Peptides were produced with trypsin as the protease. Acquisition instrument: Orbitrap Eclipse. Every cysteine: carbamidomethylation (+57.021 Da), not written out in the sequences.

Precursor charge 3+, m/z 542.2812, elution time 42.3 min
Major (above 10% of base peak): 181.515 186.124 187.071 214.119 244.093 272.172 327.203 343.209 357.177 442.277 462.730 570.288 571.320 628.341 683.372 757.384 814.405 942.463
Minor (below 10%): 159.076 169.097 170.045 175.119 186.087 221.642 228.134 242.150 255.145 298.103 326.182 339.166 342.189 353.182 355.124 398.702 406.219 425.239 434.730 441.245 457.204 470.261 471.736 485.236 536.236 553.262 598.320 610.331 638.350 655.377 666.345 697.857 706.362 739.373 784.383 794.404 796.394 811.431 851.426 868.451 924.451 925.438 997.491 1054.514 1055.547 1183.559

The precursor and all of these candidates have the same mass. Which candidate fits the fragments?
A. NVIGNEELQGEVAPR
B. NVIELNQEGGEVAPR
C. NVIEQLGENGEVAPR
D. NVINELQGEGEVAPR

Best fit: D
Ion matches (b and y): 13 for A, 18 for B, 13 for C and 23 for D.

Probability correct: 99%
Fragment ions: 159.076 (int. GE-CO) | 169.097 (int. AP) | 175.119 (y1+) | 186.087 (int. QG) | 186.124 (a2+) | 187.071 (int. GE) | 214.119 (b2+) | 221.642 (y4++) | 228.134 (int. IN) | 242.150 (int. LQ) | 244.093 (int. NE) | 255.145 (y2-NH3+) | 272.172 (y2+) | 326.182 (y3-NH3+) | 327.203 (b3+) | 339.166 (int. INE-H2O) | 343.209 (y3+) | 357.177 (int. INE) | 398.702 (y8-H2O++) | 441.245 (b4+) | 442.277 (y4+) | 462.730 (y9-H2O++) | 470.261 (int. INEL) | 471.736 (y9++) | 485.236 (int. NELQ) | 553.262 (b5-NH3+) | 570.288 (b5+) | 571.320 (y5+) | 610.331 (y6-H2O+) | 628.341 (y6+) | 655.377 (a6+) | 666.345 (b6-NH3+) | 683.372 (b6+) | 706.362 (y13++) | 739.373 (y7-H2O+) | 757.384 (y7+) | 794.404 (b7-NH3+) | 796.394 (y8-H2O+) | 811.431 (b7+) | 814.405 (y8+) | 851.426 (b8-NH3+) | 868.451 (b8+) | 924.451 (y9-H2O+) | 925.438 (y9-NH3+) | 942.463 (y9+) | 997.491 (b9+) | 1054.514 (b10+) | 1055.547 (y10+) | 1183.559 (b11+)